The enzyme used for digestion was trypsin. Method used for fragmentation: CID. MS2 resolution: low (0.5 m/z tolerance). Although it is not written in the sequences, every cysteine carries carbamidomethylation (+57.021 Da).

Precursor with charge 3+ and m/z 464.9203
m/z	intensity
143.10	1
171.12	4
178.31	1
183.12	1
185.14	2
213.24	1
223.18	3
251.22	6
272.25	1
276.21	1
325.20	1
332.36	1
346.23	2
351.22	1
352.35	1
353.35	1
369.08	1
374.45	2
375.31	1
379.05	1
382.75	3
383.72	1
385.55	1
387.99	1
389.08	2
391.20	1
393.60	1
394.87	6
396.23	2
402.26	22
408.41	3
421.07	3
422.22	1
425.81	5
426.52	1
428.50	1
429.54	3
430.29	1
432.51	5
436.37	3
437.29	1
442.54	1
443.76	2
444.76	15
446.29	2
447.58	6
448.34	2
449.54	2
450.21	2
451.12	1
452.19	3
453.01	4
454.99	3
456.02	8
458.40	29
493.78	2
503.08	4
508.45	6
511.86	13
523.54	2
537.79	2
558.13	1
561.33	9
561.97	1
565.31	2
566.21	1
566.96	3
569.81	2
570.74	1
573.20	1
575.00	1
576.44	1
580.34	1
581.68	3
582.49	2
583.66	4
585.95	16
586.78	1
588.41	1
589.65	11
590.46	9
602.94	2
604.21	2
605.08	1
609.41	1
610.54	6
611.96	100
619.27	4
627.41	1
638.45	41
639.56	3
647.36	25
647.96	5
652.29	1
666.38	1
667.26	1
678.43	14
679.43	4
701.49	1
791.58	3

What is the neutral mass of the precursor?
The calculation (m/z − 1.00728) × 3 returns 1391.739 Da.

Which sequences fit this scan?
VATVQFKDDLTR (0.99)

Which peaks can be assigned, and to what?
619.27 [y5]; 511.86 [y8^2+]; 561.33 [y9^2+]; 611.96 [y10^2+]; 647.36 [y11^2+]; 171.12 [b2]; 638.45 [y11-18^2+]

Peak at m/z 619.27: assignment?
Ion y5 is the peak at m/z 619.27: the last 5 residues (DDLTR), charge 1+.

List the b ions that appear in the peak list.
b2.

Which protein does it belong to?
Multifunctional fusion protein (secDF, A0A0H3K8W4), residues 528 to 539.

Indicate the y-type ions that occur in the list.
y5, y8, y9, y10 and y11.